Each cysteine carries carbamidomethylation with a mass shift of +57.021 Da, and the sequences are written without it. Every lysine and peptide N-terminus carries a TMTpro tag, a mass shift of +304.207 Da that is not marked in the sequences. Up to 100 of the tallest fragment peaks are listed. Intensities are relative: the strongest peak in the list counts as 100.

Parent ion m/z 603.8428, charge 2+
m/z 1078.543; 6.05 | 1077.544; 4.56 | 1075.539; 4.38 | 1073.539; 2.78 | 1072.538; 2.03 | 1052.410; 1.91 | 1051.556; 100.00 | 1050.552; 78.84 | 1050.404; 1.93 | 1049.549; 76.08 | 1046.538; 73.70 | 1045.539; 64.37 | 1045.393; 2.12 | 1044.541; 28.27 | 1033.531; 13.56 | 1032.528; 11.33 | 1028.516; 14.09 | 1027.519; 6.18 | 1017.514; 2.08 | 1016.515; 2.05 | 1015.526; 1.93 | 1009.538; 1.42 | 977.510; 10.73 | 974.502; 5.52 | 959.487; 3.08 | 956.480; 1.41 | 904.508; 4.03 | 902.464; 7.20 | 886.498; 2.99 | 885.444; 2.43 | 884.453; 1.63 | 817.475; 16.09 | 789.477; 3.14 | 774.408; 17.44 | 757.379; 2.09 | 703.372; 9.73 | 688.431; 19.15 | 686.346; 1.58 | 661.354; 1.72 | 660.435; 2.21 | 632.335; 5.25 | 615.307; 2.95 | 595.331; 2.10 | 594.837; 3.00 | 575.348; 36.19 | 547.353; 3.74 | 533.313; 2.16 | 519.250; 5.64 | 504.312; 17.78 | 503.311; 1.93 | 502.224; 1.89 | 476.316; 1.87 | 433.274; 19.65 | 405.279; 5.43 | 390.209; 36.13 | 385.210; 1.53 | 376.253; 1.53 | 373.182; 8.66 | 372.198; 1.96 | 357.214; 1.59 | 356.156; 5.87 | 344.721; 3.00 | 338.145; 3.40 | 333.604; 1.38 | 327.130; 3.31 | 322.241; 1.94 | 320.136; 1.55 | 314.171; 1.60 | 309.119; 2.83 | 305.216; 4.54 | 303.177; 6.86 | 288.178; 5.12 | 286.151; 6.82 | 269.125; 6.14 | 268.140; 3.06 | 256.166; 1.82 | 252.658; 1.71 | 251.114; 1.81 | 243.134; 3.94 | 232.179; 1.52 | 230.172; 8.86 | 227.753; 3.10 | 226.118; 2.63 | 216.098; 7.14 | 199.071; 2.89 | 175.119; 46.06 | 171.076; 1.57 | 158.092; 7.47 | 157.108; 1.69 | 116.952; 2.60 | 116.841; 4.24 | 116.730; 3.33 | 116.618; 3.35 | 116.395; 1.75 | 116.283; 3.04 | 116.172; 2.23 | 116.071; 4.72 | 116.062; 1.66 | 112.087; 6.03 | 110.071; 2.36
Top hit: QAALESQR (99%)
PTMs: only the fixed ones; Elemental formula: C44[13C]7H88N14[15N]2O17; Theoretical neutral mass: 1205.6689 Da; Intensity explained: 33%; Cleavages seen: 7 of 7; Protein's organism: Homo sapiens; Measured neutral mass: 1205.671 Da; Residues the ladder does not order: none
Annotated peaks: 112.087 (imm R-NH3), 157.108 (y1-H2O), 158.092 (y1-NH3), 175.119 (y1), 256.166 (AAL internal), 286.151 (y2-NH3), 303.177 (y2), 305.216 (whole tag), 314.171 (ALE internal), 372.198 (y3-H2O), 373.182 (y3-NH3), 385.210 (AALE internal), 390.209 (y3), 405.279 (a1), 433.274 (b1), 476.316 (a2), 502.224 (y4-NH3), 504.312 (b2), 519.250 (y4), 547.353 (a3), 575.348 (b3), 594.837 (prec-H2O 2+), 595.331 (prec-NH3 2+), 615.307 (y5-NH3), 632.335 (y5), 660.435 (a4), 686.346 (y6-NH3), 688.431 (b4), 703.372 (y6), 757.379 (y7-NH3), 774.408 (y7), 789.477 (a5), 817.475 (b5), 886.498 (b6-H2O), 904.508 (b6), 1015.526 (b7-NH3)

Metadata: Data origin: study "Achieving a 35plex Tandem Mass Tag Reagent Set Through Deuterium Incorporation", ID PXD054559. The biological source of the sample is Homo sapiens. The study extends TMTpro isobaric tagging to a 35-plex set by adding deuterium-containing reporter variants, normalising non-deuterated and deuterated channels as separate sub-plexes joined by a bridge channel. The approach was applied to compare protein expression between human cell lines and to a cysteine chemoproteomics experiment for compounds binding Pin1 cysteine-113. Digest: trypsin. Fragment ions were generated by HCD.